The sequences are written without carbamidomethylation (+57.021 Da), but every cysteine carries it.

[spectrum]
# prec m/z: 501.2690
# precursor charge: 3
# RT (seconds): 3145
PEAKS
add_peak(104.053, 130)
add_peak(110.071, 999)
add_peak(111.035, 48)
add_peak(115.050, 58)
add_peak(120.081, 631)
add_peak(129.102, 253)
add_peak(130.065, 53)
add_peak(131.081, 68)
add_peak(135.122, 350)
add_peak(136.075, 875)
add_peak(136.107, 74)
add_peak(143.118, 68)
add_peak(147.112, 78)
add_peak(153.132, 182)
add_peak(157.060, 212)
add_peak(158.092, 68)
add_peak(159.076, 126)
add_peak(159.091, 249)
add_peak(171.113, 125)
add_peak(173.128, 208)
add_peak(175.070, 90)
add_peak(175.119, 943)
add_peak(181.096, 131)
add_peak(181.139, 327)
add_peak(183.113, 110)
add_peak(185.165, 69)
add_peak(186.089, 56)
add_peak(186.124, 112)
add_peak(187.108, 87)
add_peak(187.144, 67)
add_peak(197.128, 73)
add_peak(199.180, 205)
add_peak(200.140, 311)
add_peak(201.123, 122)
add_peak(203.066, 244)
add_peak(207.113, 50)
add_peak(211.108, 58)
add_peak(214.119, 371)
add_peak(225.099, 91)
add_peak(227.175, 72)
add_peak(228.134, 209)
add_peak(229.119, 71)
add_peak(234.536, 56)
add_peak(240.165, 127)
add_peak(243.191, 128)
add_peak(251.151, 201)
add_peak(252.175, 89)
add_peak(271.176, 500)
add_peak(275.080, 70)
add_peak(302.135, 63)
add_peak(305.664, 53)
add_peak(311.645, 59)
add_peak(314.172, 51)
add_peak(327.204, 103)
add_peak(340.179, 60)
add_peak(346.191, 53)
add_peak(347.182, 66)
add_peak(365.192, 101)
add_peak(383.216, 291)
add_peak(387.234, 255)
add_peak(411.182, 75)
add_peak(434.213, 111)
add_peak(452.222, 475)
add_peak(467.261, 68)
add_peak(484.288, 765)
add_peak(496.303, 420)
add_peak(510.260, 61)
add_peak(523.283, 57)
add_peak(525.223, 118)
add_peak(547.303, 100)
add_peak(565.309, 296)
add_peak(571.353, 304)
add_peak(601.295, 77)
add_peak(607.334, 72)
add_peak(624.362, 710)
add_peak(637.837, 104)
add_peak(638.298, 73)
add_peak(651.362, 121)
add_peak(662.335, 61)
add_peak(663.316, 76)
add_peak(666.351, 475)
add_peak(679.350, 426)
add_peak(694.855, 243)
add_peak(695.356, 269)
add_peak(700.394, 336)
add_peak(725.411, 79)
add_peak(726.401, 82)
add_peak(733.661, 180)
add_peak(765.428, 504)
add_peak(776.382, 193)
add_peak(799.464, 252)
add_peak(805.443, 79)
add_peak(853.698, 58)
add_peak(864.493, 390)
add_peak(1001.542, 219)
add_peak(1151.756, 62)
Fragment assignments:
| m/z | ion |
|---|---|
| 175.119 | y1 |
| 452.222 | y3 |
| 565.309 | y4 |
| 666.351 | y5 |
| 765.428 | y6 |
| 383.216 | y6++ |
| 864.493 | y7 |
| 1001.542 | y8 |
| 637.837 | y10++ |
| 694.855 | y11++ |
| 228.134 | b2 |
| 638.298 | b5 |
| 607.334 | b10++ |
| 158.092 | y1-NH3 |
| 434.213 | y3-H2O |
| 211.108 | b2-NH3 |
| 200.140 | a2 |
| 411.182 | internal-CLH |
| 525.223 | internal-NCLH |
| 110.071 | H immonium |
| 136.075 | Y immonium |
| 695.356 | y11++ M+1 |
Candidate sequences: {"LNCLHVVTLYNR": 0.99}
Mods: only the fixed ones | Chemical formula: C66H108N20O18S | Calculated mass: 1500.7871 Da | Cleavages seen: 10 of 11 | Protein match: Glycogen phosphorylase, brain form (PYGB, P11216) | Taxon: Homo sapiens | Measured neutral mass: 1500.785 Da

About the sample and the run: Organism(s): Homo sapiens. Sample details: strain: HCA2-hTert; material: primary fibroblasts; genotype: ATG7 knockout; treatment: heavy SILAC labeling (13C6 Arg, 13C6 Lys); time: 4 days of labeling; medium: SILAC MEM with 15% dialyzed FBS; setting: confluent quiescent culture. The data were collected using HCD fragmentation.